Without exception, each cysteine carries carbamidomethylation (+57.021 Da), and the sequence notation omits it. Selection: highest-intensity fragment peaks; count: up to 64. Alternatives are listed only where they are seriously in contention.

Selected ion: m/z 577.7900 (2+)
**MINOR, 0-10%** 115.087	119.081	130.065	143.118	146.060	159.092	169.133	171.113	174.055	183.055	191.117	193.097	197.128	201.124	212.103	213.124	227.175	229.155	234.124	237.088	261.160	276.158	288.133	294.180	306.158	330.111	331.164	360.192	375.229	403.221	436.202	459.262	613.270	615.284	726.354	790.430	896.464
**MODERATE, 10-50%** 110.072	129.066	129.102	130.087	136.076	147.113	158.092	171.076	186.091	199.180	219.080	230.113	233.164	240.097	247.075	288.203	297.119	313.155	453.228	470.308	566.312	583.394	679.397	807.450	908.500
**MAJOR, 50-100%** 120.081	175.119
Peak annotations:
175.119 y1 +R
306.158 y2 +M
453.228 y3 +F
566.312 y4 +I
679.397 y5 +L
807.450 y6 +Q
908.500 y7 +T
247.075 b2 +DM
158.092 y1-NH3
436.202 y3-NH3
790.430 y6-NH3
330.111 b3-H2O
219.080 a2
120.081 imm(F)
Best hit: DMTQLIFMR
ID confidence: 99%
Chemical formula: C50H83N13O14S2 | Calculated monoisotopic mass: 1153.5624 Da | Precursor error: +2.6 ppm | Explained intensity: 40% | Backbone bonds with an ion: 7 of 8 | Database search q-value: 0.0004 | Measured neutral mass: 1153.565 Da | Order not fixed by the main ion series: D1-M2

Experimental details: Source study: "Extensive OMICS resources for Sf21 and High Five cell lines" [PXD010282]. Species in the dataset: Spodoptera frugiperda and Trichoplusia ni. Recorded for this sample: strain: Sf21; material: cells; extract: tryptic peptides, high pH reversed-phase prefractionated; method: MaxQuant Andromeda peak list, HCD FTMS. Protein digestion was performed with trypsin. Peaks come from MaxQuant's processed lists, in which most multiply charged fragments are given as 1+.